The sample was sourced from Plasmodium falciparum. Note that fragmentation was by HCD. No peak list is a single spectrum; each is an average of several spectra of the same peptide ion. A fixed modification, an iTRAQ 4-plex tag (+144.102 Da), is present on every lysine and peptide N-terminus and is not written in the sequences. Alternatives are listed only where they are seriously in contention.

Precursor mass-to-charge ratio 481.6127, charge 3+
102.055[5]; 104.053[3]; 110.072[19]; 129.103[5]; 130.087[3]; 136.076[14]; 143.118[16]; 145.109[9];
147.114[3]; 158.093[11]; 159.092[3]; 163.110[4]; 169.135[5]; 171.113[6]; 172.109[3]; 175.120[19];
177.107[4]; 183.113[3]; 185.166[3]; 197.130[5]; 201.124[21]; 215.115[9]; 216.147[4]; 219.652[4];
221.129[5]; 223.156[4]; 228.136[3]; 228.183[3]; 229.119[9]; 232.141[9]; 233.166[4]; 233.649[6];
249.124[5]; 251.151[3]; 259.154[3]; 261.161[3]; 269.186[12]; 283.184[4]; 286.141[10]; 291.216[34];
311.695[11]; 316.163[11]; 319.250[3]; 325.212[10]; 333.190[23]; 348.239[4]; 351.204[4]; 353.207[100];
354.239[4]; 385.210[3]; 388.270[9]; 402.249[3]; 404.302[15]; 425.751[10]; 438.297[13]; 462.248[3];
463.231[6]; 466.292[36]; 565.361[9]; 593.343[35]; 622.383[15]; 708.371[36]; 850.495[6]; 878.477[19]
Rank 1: AHIVGIDIFTGR (secure, 99%)
Formula: C63[13C]3H107N18[15N]O17; Share of listed intensity explained: 77%; Cleavages seen: 10 of 11; Order taken from the database: I8-F9
Peak labels: b2 = 353.207; b3 = 466.292; y6 = 708.371; y5 = 593.343; y3 = 333.190; ID-CO internal = 201.124; y1 = 175.120; immonium H = 110.072; y8 = 878.477; GI-CO internal = 143.118; b5 = 622.383; a3 = 438.297; y1-NH3 = 158.093; b5++ = 311.695; y3-NH3 = 316.163; GID internal = 286.141; a2 = 325.212; b7++ = 425.751; y2 = 232.141; b4 = 565.361; y2-NH3 = 215.115; intact tag = 145.109; ID internal = 229.119; b3++ = 233.649; GI internal = 171.113; y4-NH3 = 463.231; b7 = 850.495; FT internal = 249.124; FT-CO internal = 221.129; b1 = 216.147; b4++ = 283.184; HI-CO internal = 223.156; IF-CO internal = 233.166; b2++ = 177.107; VGID internal = 385.210; y4-H2O = 462.248; IF internal = 261.161; HI internal = 251.151